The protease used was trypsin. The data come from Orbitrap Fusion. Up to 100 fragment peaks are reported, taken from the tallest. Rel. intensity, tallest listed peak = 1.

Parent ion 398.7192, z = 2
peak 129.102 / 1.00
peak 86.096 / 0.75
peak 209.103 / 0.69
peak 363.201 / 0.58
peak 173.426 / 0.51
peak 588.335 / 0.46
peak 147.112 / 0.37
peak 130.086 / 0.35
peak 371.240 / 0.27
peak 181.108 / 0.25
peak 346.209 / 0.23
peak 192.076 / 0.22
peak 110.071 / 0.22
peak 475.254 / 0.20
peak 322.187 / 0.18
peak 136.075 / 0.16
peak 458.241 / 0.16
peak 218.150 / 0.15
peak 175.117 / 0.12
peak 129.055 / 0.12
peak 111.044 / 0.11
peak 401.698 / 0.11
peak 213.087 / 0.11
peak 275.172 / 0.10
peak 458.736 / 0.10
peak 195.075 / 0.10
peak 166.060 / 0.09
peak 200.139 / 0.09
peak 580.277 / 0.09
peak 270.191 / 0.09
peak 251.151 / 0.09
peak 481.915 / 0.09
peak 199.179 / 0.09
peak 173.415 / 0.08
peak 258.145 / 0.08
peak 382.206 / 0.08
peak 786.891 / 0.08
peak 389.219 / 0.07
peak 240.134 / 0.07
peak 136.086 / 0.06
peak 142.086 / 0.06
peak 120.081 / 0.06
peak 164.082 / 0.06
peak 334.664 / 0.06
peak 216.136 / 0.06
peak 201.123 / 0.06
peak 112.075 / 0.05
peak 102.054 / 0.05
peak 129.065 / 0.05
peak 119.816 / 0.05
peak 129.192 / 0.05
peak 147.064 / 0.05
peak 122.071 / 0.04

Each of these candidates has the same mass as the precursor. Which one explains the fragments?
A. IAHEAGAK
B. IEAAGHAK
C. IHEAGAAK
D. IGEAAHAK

A - IAHEAGAK.

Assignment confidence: 99%
Matched peaks:
* 86.096 = immonium L/I
* 102.054 = immonium E
* 110.071 = immonium H
* 129.102 = y1-H2O
* 130.086 = y1-NH3
* 147.112 = y1
* 200.139 = y2-H2O
* 201.123 = y2-NH3
* 218.150 = y2
* 258.145 = y3-NH3
* 275.172 = y3
* 322.187 = b3
* 346.209 = y4
* 475.254 = y5